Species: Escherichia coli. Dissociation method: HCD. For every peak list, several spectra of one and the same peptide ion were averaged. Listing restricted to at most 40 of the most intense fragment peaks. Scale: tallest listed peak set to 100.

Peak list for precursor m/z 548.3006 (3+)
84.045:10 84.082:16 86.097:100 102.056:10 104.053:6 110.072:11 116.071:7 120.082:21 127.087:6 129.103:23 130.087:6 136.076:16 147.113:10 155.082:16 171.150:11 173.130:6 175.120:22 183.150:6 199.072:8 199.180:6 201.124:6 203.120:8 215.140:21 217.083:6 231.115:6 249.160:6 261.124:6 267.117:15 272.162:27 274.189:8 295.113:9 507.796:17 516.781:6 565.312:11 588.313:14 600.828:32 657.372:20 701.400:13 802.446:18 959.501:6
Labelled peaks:
86.097,imm. L/I
600.828,y10++
175.120,y1
657.372,y11++
507.796,y8++
565.312,y9++
102.056,a1
84.045,imm. E-H2O
199.072,b2-H2O
217.083,b2
Rank 1: ESIIADNNIQTLRR
Confidence in the match: very likely
PTMs: none | Monoisotopic mass: 1641.8798 Da | Bonds covered: 6 of 13 | Protein match: DNA polymerase III subunit tau (dnaX, P06710) | Residues: 616-629 | Residues whose order the peaks leave open: E1-S2, N7-R13